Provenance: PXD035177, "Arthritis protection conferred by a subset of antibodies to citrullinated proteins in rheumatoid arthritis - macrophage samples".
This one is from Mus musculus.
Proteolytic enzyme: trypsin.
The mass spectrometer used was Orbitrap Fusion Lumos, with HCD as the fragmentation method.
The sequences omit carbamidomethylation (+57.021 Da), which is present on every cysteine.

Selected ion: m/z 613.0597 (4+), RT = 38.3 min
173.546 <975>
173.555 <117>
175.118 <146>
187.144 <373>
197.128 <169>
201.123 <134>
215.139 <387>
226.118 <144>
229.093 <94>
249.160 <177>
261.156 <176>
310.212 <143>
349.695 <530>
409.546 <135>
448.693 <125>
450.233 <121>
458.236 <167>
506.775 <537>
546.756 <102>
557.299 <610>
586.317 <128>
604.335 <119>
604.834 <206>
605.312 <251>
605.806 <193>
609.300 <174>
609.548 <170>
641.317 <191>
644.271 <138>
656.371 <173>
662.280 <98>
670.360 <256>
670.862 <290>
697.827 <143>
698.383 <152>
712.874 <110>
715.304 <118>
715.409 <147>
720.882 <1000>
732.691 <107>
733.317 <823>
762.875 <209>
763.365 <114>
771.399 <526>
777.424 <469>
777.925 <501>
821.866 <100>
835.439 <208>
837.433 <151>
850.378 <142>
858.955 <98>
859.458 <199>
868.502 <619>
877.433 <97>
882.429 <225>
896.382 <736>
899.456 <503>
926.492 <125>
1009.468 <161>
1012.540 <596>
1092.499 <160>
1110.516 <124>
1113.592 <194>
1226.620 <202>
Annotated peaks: y2 +NK (261.156), y5 +PVE (586.317), y10 (1226.620), y10^3 (409.546), y11^2 +L (670.360), y12^2 +T (720.882), y13^2 +L (777.424), y14^2 +Y (858.955), b6 (662.280), b7 +A (733.317), b8 +Y (896.382), b8^2 (448.693), b9 +L (1009.468), b10 +T (1110.516), b6-18 (644.271), b7-18 (715.304), b10-18 (1092.499), b10-18^2 (546.756), internal-PSYRH (641.317), y11^2+i (670.862), y13^2+i (777.925), y14^2+i (859.458)
Putative peptide: KMEDASAYLTLPSYRHPVENK
Match confidence: 90%
PTMs: none
Error: -0.4 ppm
Explained intensity: 37%
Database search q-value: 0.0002
Taxon: Mus musculus
Residues the ladder does not order: K1-S6, P12-H16, P17-E19, N20-K21